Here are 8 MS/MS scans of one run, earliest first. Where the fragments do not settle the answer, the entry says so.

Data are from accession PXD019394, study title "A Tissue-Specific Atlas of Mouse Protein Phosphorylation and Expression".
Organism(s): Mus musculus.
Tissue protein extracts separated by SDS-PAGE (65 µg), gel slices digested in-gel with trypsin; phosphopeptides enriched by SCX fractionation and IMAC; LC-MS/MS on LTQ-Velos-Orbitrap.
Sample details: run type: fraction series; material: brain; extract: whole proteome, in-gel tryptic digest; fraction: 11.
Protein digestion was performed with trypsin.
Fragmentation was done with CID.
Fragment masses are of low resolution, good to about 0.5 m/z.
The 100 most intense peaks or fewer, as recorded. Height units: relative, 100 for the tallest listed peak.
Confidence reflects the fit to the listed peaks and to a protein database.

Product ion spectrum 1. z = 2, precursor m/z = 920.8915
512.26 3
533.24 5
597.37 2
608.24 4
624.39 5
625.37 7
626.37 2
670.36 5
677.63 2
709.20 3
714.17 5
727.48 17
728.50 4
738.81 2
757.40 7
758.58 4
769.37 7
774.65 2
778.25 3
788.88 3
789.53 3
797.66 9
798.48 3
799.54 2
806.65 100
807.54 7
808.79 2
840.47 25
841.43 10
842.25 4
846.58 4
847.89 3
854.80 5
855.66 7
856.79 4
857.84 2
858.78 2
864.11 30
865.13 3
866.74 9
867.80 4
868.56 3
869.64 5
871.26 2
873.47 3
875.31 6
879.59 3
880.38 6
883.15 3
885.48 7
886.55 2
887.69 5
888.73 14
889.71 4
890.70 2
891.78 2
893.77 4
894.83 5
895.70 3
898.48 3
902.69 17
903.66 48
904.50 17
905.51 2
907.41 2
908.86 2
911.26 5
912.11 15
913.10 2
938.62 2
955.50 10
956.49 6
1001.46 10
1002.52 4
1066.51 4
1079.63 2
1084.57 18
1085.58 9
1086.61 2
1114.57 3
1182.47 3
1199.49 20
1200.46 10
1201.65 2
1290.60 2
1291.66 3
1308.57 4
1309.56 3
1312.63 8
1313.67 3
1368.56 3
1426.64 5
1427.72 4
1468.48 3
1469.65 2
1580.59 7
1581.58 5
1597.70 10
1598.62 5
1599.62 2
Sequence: NN[+0.9840]GQNLDEDLGHC[+57.0215]EPK
Confidence in the match: likely
Lower-ranked matches: NNGQ[+0.9840]NLDEDLGHC[+57.0215]EPK [long shot]; NNGQN[+0.9840]LDEDLGHC[+57.0215]EPK [long shot]
What each peak is (top candidate): b5-NH3 at 512.26 | y4 at 533.24 | b6-H2O at 624.39 | b6-NH3 at 625.37 | b6-NH3 isotope at 626.37 | y5 at 670.36 | y6 at 727.48 | y6 isotope at 728.50 | b7 at 757.40 | b7 isotope at 758.58 | y14-H2O^2+ at 797.66 | y14^2+ at 806.65 | y7 at 840.47 | y7 isotope at 841.43 | y15^2+ at 864.11 | precursor-H2O^2+ at 912.11 | y8 at 955.50 | y8 isotope at 956.49 | b9 at 1001.46 | b9 isotope at 1002.52 | y9-H2O at 1066.51 | y9 at 1084.57 | y9 isotope at 1085.58 | b10 at 1114.57 | y10 at 1199.49 | y10 isotope at 1200.46 | b12-H2O at 1290.60 | b12-NH3 at 1291.66 | b12 at 1308.57 | b12 isotope at 1309.56 | y11 at 1312.63 | y11 isotope at 1313.67 | y12 at 1426.64 | y12 isotope at 1427.72 | b14-NH3 at 1580.59 | b14-NH3 isotope at 1581.58 | b14 at 1597.70 | b14 isotope at 1598.62

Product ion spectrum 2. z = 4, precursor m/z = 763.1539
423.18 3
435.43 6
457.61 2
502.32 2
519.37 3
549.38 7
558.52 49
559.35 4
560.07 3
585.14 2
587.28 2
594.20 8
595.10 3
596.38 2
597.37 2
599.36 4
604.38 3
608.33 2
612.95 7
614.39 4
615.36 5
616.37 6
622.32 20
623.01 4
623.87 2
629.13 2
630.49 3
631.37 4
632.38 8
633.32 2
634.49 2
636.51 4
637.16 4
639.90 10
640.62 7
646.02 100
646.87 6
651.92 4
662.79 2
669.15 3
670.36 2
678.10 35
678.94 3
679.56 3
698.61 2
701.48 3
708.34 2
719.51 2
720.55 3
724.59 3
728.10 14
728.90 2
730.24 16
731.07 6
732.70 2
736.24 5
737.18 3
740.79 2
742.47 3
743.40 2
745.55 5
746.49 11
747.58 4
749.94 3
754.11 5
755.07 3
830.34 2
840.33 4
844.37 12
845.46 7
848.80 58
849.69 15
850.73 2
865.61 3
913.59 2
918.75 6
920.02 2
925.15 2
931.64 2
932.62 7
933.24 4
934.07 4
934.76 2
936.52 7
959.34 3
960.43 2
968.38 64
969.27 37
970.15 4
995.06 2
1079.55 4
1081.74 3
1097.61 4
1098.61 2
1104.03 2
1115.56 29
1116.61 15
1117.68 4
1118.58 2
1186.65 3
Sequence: PVLLNNHSNLKPAPTVPAAPSSPDATSEPK
Confidence in the match: very likely
Lower-ranked matches: -
What each peak is: y11^2+ at 558.52 | b18^3+ at 622.32 | y6 at 632.38 | b19-H2O^3+ at 639.90 | b19^3+ at 646.02 | y14^2+ or b20^3+ at 678.10 | y7-NH3 or b22-H2O^3+ at 730.24 | y8 at 844.37 | y8 isotope at 845.46 | b16^2+ at 848.80 | b19^2+ at 968.38 | y11 at 1115.56 | y11 isotope at 1116.61 | y12 at 1186.65

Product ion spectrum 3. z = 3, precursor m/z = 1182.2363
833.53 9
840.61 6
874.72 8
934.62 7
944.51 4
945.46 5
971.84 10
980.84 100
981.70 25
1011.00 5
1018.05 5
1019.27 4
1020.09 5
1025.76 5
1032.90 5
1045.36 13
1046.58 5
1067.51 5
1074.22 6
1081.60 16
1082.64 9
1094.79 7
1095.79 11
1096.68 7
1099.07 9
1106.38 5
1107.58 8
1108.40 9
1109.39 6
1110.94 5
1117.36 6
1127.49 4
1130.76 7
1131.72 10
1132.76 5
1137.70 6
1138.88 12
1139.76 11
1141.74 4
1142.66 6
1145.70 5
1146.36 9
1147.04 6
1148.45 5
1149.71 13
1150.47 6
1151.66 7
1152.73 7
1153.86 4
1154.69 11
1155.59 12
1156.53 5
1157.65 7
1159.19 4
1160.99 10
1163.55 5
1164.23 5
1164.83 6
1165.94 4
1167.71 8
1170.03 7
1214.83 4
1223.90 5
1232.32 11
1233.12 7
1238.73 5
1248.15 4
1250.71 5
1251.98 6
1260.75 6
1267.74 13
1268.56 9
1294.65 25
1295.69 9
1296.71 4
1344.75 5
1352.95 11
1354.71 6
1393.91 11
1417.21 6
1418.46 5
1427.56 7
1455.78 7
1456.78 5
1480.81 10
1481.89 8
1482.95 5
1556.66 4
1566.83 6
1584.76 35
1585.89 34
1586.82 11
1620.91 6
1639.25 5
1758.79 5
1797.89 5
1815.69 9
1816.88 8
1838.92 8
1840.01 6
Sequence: LGPDDTLQGQELSTEPDGPLSVNVFTSAEELER picked at isotope +1
Confidence in the match: long shot
Lower-ranked matches: LGPDDTLQGQ[+0.9840]ELSTEPDGPLSVNVFTSAEELER [long shot]; LGPDDTLQGQELSTEPDGPLSVN[+0.9840]VFTSAEELER [long shot]
What each peak is (top candidate): y7 at 833.53 | b8 at 840.61 | y16^2+ at 874.72 | y8 at 934.62 | y18^2+ at 980.84 | y19^2+ at 1045.36 | y9 at 1081.60 | y9 isotope at 1082.64 | y20^2+ at 1095.79 | b11 at 1154.69 | b24^2+ at 1232.32 | b12-NH3 at 1250.71 | b12 at 1267.74 | b12 isotope at 1268.56 | y11 at 1294.65 | y11 isotope at 1295.69 | y25^2+ at 1352.95 | b13 at 1354.71 | y12 at 1393.91 | b14 at 1455.78 | b14 isotope at 1456.78 | y13 at 1480.81 | y13 isotope at 1481.89 | b15-H2O at 1566.83 | b15 at 1584.76 | b15 isotope at 1585.89 | b31^2+ at 1620.91

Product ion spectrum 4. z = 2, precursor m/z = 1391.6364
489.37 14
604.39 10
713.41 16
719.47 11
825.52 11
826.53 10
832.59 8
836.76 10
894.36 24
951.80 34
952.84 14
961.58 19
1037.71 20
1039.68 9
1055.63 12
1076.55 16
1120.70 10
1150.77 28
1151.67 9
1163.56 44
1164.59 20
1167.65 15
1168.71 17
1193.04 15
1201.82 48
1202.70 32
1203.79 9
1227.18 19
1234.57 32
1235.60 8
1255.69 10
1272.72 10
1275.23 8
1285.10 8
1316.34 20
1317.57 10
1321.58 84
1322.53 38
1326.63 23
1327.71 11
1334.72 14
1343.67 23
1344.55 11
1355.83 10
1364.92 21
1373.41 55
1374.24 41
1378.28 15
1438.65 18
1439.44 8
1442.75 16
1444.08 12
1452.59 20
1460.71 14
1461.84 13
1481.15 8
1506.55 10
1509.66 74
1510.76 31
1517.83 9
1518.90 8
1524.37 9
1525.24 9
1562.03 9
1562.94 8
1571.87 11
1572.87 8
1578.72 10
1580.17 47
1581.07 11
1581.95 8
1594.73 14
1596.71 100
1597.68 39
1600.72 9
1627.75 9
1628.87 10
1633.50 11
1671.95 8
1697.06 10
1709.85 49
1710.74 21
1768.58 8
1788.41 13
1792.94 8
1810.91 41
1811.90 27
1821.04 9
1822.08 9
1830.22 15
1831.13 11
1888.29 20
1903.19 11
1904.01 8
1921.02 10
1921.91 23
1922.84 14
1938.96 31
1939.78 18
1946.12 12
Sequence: QTVSQWLQTLSGMSASDELDDSQVR picked at isotope +1
Confidence in the match: very likely
Lower-ranked matches: -
What each peak is: y4 at 489.37 | y5 at 604.39 | b6-NH3 at 713.41 | y6 at 719.47 | b7-H2O at 825.52 | y7 at 832.59 | y8 at 961.58 | b9-NH3 at 1055.63 | y9 at 1076.55 | y10 at 1163.56 | y10 isotope at 1164.59 | b10-H2O at 1167.65 | b10-NH3 at 1168.71 | y22^2+ at 1227.18 | y11 at 1234.57 | y11 isotope at 1235.60 | b11-NH3 at 1255.69 | b11 at 1272.72 | y12 at 1321.58 | y12 isotope at 1322.53 | b13-H2O at 1442.75 | y13 at 1452.59 | b13 at 1460.71 | b13 isotope at 1461.84 | y14 at 1509.66 | y14 isotope at 1510.76 | y15-H2O at 1578.72 | y15 at 1596.71 | y15 isotope at 1597.68 | b15-H2O at 1600.72 | y16 at 1709.85 | y16 isotope at 1710.74 | y17 at 1810.91 | y17 isotope at 1811.90 | y18-NH3 or a18 at 1921.91 | y18 at 1938.96 | y18 isotope at 1939.78

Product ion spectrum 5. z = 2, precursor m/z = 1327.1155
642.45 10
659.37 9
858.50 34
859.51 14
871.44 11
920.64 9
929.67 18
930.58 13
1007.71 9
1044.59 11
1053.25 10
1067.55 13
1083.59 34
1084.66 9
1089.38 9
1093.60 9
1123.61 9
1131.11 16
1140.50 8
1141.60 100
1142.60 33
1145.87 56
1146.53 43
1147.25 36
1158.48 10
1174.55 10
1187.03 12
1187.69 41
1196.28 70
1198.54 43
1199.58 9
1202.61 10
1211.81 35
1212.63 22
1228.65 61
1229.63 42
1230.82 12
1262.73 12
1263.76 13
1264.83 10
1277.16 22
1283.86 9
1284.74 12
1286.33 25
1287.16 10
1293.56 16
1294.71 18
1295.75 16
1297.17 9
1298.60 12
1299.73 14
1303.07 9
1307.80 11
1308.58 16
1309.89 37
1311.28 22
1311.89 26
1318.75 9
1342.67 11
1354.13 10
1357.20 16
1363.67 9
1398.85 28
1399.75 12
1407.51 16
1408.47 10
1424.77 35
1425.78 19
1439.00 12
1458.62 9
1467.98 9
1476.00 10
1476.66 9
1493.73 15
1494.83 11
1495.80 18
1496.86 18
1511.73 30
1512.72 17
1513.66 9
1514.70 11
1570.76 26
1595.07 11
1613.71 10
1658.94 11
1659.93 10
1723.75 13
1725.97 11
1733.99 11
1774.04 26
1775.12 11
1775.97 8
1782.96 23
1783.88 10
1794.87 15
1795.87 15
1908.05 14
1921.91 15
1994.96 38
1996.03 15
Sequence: MVMPSWFDLM[+15.9949]GLSPDAPEDEAGIK picked at isotope +1
Confidence in the match: very likely
Lower-ranked matches: -
What each peak is: y8 at 858.50 | y8 isotope at 859.51 | y9 at 929.67 | y9 isotope at 930.58 | y10 at 1044.59 | y11-H2O at 1123.61 | y11 at 1141.60 | y11 isotope at 1142.60 | y22^2+ at 1211.81 | y12 at 1228.65 | y12 isotope at 1229.63 | b11-H2O at 1293.56 | y14 at 1398.85 | y14 isotope at 1399.75 | b12 at 1424.77 | b12 isotope at 1425.78 | b13-H2O at 1493.73 | b13-H2O isotope at 1494.83 | b13 at 1511.73 | b13 isotope at 1512.72 | y16 at 1658.94 | y16 isotope at 1659.93 | b15 at 1723.75 | y17 at 1774.04 | y17 isotope at 1775.12 | b16 at 1794.87 | b16 isotope at 1795.87

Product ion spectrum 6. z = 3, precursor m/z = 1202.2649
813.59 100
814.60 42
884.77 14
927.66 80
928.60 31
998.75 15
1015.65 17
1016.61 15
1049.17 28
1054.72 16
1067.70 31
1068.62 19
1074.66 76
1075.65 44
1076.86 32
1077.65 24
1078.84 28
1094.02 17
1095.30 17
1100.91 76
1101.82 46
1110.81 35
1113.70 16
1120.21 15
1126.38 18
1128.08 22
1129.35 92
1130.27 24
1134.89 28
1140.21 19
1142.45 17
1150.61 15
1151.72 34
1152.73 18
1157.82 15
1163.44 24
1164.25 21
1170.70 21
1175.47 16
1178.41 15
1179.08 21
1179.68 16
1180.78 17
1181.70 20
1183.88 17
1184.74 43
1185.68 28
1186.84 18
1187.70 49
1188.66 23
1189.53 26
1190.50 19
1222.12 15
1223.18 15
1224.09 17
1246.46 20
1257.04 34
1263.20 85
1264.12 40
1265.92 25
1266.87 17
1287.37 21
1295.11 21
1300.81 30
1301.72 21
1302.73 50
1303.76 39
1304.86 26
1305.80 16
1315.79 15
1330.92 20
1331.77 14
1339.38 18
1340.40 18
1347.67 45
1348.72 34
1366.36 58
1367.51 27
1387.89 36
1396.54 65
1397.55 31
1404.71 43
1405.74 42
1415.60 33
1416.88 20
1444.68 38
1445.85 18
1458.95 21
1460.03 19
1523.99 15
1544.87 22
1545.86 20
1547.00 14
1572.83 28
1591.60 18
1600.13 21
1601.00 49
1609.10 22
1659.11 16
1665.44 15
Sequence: LN[+0.9840]SKPQDLTDAYGPPSN[+0.9840]FLEIDIFNPQTVGVGR
Confidence in the match: toss-up
Lower-ranked matches: LNSKPQ[+0.9840]DLTDAYGPPSN[+0.9840]FLEIDIFNPQTVGVGR [long shot]; LN[+0.9840]SKPQDLTDAYGPPSNFLEIDIFN[+0.9840]PQTVGVGR [long shot]; LN[+0.9840]SKPQDLTDAYGPPSNFLEIDIFNPQTVGVGR picked at isotope +1 [long shot]
What each peak is (top candidate): y8 at 813.59 | y8 isotope at 814.60 | y9 at 927.66 | y9 isotope at 928.60 | y10 at 1074.66 | y10 isotope at 1075.65 | b10 at 1113.70 | y11-NH3 at 1170.70 | b11 at 1184.74 | b11 isotope at 1185.68 | y11 at 1187.70 | y11 isotope at 1188.66 | y12 at 1302.73 | y12 isotope at 1303.76 | b12 at 1347.67 | b12 isotope at 1348.72 | b25^2+ at 1396.54 | b13 at 1404.71 | b13 isotope at 1405.74 | y14 at 1544.87 | y14 isotope at 1545.86

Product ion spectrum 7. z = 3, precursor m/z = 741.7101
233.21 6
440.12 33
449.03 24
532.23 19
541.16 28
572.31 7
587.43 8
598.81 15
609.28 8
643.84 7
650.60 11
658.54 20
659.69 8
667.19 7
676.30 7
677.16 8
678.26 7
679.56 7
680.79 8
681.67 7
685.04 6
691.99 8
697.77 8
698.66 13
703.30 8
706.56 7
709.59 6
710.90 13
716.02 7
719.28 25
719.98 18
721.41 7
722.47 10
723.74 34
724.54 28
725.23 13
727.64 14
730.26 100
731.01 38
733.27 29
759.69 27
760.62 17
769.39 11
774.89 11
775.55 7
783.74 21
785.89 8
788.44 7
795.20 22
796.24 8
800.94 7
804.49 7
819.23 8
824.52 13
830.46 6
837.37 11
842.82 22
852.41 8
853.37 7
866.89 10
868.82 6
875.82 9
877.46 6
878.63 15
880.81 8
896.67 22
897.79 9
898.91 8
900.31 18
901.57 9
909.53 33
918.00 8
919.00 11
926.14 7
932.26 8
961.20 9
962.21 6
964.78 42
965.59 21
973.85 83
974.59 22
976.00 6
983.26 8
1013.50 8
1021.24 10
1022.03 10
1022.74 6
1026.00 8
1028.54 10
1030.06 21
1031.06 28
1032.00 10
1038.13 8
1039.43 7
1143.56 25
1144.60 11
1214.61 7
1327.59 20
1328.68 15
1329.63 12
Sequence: YNEDLELEDAIHTAILTLK with a sodium ion in place of a proton (+21.982 Da); the site is not settled
Confidence in the match: very likely
Lower-ranked matches: -
What each peak is: y8^2+ at 449.03 | y10^2+ at 541.16 | b9^2+ at 572.31 | y5 at 587.43 | b10-H2O^2+ or y11^2+ at 598.81 | y6 at 658.54 | y6 isotope at 659.69 | y13^2+ at 730.26 | y7 at 759.69 | y7 isotope at 760.62 | b13^2+ at 783.74 | y14^2+ at 795.20 | b15^2+ at 875.82 | b7 at 877.46 | y8-H2O at 878.63 | y8 at 896.67 | y8 isotope at 897.79 | b16^2+ at 932.26 | y17-H2O^2+ at 964.78 | y17^2+ at 973.85 | b8 at 1028.54 | b9 at 1143.56 | b9 isotope at 1144.60 | b10 at 1214.61 | b11 at 1327.59 | b11 isotope at 1328.68

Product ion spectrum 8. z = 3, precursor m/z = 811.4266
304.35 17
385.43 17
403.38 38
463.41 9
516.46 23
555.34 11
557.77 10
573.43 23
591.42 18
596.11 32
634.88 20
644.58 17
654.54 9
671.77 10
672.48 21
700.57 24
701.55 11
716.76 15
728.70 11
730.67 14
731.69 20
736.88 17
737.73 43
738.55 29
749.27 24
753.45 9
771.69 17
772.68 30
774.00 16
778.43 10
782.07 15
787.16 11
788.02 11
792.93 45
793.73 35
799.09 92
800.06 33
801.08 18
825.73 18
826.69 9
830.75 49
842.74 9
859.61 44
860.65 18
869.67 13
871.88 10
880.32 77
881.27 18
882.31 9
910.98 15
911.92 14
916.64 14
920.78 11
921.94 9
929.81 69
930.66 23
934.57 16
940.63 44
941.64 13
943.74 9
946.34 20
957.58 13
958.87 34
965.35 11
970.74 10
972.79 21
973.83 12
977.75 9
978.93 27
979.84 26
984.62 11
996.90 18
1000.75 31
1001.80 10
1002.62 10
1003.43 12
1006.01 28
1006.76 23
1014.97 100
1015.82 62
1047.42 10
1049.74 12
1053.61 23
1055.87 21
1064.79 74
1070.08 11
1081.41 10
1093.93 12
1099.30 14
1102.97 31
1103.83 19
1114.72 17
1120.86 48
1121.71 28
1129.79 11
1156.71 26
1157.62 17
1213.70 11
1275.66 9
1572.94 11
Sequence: VQVLTAGSLMGVGDMISQQLVER picked at isotope +1
Confidence in the match: toss-up
Lower-ranked matches: -
What each peak is: y2 at 304.35 | y3 at 403.38 | y4 at 516.46 | y5 at 644.58 | y13^2+ at 716.76 | b15^2+ at 730.67 | y6 at 772.68 | y14^2+ at 782.07 | b16^2+ at 787.16 | b17^2+ at 830.75 | y7 at 859.61 | y7 isotope at 860.65 | b9 at 869.67 | y18^2+ at 946.34 | b19^2+ at 958.87 | y8 at 972.79 | y8 isotope at 973.83 | y19^2+ at 996.90 | b10 at 1000.75 | b10 isotope at 1001.80 | b20^2+ at 1014.97 | b21-H2O^2+ at 1055.87 | b21^2+ at 1064.79 | y21^2+ at 1102.97 | b12 at 1156.71 | b12 isotope at 1157.62 | b13 at 1213.70 | y11 at 1275.66 | b16 at 1572.94